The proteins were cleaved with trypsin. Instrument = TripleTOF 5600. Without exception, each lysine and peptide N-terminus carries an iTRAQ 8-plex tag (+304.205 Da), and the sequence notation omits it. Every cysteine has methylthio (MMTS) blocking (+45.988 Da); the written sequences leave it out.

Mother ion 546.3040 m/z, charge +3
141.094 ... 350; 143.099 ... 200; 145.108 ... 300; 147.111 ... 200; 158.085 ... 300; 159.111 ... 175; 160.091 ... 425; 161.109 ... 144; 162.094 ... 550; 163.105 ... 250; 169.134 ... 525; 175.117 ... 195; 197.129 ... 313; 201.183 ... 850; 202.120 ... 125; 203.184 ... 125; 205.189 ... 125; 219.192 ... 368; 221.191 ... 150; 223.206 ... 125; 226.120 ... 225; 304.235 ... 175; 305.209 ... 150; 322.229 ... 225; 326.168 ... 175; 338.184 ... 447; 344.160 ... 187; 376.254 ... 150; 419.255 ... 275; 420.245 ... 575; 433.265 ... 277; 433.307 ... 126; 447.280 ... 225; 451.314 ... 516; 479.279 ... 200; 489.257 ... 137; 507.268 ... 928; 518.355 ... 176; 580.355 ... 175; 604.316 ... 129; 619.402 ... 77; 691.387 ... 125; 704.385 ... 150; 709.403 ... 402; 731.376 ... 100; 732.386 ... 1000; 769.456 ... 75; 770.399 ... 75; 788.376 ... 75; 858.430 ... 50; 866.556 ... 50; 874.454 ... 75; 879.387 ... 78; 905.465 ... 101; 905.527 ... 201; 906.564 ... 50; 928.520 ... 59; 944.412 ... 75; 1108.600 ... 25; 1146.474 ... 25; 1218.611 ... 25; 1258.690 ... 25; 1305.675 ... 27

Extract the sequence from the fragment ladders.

The precursor appears at m/z 546.3040 with charge 3+; its neutral mass is 1635.890 Da.

y ions in order from the C-terminus, measured from water plus a proton (19.018):
y1 451.314: +432.296 = K(+304.21)
y2 580.355: +129.041 = E
y3 709.403: +129.048 = E
y5 905.527: +196.124 = tentatively P + V, order unknown
Whole peptide (MH+) minus the last y ion: 731.37 = an unresolved gap

b ions read from the N-terminal end; the starting point is a proton (1.007):
b1 420.245: +419.238 = D with the terminal +304.21
b2 507.268: +87.023 = S
b3 604.316: +97.048 = P
b4 732.386: +128.070 = Q
b6 928.520: +196.134 = tentatively P + V, order unknown
Beyond the last b ion, up to the whole peptide (MH+, less water): 690.37 = an unresolved gap

That gives DSPQ[196.134]EEK; these steps do not settle the rest.

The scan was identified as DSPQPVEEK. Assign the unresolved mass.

196.134 = PV (calculated 196.121)
Total: 1635.893 Da calculated, 1635.890 Da from the precursor.

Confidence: 0.99
Fragment ions: [(451.314, "y1"), (580.355, "y2"), (709.403, "y3"), (905.527, "y5"), (420.245, "b1"), (507.268, "b2"), (604.316, "b3"), (732.386, "b4"), (928.520, "b6"), (433.307, "y1-H2O"), (691.387, "y3-H2O"), (489.257, "b2-H2O"), (479.279, "a2"), (704.385, "a4")]